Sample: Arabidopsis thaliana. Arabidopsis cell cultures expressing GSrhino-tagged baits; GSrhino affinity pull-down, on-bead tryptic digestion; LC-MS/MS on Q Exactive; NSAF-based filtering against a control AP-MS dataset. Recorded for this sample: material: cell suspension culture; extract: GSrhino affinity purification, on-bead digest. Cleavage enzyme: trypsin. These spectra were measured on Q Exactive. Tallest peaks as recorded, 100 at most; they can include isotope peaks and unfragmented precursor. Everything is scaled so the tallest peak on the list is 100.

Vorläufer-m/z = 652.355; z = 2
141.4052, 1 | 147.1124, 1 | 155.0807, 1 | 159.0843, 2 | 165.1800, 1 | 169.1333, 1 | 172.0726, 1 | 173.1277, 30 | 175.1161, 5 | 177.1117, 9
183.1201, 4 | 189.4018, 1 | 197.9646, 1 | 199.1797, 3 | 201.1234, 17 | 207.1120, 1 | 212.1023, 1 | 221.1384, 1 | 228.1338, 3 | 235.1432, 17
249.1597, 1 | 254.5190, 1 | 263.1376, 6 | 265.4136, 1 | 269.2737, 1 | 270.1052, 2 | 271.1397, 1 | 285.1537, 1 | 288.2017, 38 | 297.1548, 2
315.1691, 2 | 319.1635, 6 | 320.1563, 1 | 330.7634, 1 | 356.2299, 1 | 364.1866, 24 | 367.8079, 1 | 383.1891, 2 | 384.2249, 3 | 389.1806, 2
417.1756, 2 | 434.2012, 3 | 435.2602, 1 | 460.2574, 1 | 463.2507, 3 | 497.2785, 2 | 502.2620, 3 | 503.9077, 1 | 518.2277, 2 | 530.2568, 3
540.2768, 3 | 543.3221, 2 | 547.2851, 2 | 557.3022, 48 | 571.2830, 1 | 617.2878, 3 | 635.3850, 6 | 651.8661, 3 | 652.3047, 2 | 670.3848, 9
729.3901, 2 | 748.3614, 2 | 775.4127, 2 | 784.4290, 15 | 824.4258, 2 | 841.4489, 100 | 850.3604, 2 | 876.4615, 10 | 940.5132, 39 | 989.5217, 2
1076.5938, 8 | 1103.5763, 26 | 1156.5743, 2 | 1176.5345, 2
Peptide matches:
1. SIYVGNLPGDIR (50%)
2. TVYVGNLPGDIR (40%)
The fragments do not clearly separate these candidates.
Neutral mass: 1302.695 Da
Identified fragments under the best match:
175.12 → y1
288.20 → y2
460.26 → y4
557.30 → y5
670.38 → y6
784.43 → y7
841.45 → y8
940.51 → y9
1103.58 → y10
201.12 → b2
364.19 → b3
463.25 → b4
540.28 → y5-NH3
824.43 → y8-NH3
502.26 → b5-H2O
617.29 → b6-NH3
729.39 → b7-H2O
173.13 → a2
435.26 → a4
155.08 → int(PG)
172.07 → int(GN)
228.13 → int(NL)
235.14 → int(YV-CO)
263.14 → int(YV)
270.11 → int(PGD)
271.14 → int(VGN)
285.15 → int(GNL)
320.16 → int(YVG)
383.19 → int(LPGD)
384.22 → int(VGNL)
434.20 → int(YVGN)